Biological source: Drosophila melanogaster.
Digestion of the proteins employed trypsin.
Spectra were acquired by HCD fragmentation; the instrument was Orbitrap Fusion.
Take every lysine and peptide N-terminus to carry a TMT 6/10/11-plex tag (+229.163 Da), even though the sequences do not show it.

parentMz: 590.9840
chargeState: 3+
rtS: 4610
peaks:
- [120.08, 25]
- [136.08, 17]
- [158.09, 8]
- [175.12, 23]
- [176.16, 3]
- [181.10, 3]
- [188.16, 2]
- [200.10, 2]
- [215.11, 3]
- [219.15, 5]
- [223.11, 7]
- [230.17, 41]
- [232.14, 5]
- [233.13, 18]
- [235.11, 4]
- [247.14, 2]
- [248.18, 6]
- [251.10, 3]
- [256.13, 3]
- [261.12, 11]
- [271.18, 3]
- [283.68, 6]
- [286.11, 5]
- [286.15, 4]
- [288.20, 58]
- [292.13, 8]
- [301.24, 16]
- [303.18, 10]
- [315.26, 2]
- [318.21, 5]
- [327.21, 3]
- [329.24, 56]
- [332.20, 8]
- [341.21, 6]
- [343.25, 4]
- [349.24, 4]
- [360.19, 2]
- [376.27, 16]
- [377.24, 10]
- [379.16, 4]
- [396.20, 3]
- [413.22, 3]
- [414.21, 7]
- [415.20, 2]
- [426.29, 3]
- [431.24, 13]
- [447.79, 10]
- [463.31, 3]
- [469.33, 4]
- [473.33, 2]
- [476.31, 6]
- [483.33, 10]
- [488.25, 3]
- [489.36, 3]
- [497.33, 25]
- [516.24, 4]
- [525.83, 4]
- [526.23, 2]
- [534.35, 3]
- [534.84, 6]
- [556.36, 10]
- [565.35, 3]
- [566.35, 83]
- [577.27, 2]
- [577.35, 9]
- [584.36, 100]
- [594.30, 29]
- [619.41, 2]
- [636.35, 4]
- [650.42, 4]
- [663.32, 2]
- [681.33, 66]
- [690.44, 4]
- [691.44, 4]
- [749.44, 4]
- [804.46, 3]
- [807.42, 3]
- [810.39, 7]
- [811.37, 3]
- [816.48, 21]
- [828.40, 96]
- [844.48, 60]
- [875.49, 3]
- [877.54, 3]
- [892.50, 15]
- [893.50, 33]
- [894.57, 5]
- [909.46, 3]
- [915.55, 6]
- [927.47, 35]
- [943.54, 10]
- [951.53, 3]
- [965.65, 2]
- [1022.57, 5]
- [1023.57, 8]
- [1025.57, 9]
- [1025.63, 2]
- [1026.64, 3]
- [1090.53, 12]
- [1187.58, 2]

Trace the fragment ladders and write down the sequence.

The precursor is at m/z 590.9840, its charge is 3+, and its neutral mass is 1769.930 Da.

y series, C-terminal residue first, counted from water plus a proton (19.018):
y1 175.12: +156.10 = R
y2 232.14: +57.02 = G
y3 303.18: +71.04 = A
y4 431.24: +128.06 = Q
y5 594.30: +163.06 = Y
y6 681.33: +87.03 = S
y7 828.40: +147.07 = F
y8 927.47: +99.07 = V
y9 1090.53: +163.06 = Y
y10 1187.58: +97.05 = P
From the final y ion to the whole peptide (MH+): 583.36 = residues left unassigned

b ions: N-terminus first, starting mass one proton (1.007):
b1 329.24: +328.23 = V with the terminal +229.16
b2 426.29: +97.05 = P
b3 497.33: +71.04 = A
b4 584.36: +87.03 = S
b6 844.48: +260.12 = possibly L/I + M(+15.99), or P + Y
b7 943.54: +99.06 = V

So the match is VPASPYVFSYQAGR, and its mass works out to 1769.930 Da.

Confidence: secure, 99%
Matched peaks:
120.08 immonium F
136.08 immonium Y
158.09 y1-NH3
175.12 y1
200.10 QA internal
215.11 y2-NH3
219.15 VF-CO internal
223.11 SY-CO internal
230.17 tag ion
232.14 y2
233.13 PY-CO internal
235.11 FS internal
247.14 VF internal
251.10 SY internal
256.13 PAS internal
261.12 PY internal
286.15 y3-NH3
292.13 YQ internal
301.24 a1
303.18 y3
329.24 b1
360.19 PYV internal
379.16 SYQ internal
413.22 y4-H2O
414.21 y4-NH3
426.29 b2
431.24 y4
469.33 a3
497.33 b3
516.24 PASPY internal
526.23 FSYQ internal
556.36 a4
566.35 b4-H2O
577.27 y5-NH3
584.36 b4
594.30 y5
663.32 y6-H2O
681.33 y6
810.39 y7-H2O
811.37 y7-NH3
816.48 a6
828.40 y7
844.48 b6
909.46 y8-H2O
915.55 a7
927.47 y8
943.54 b7
1090.53 y9
1187.58 y10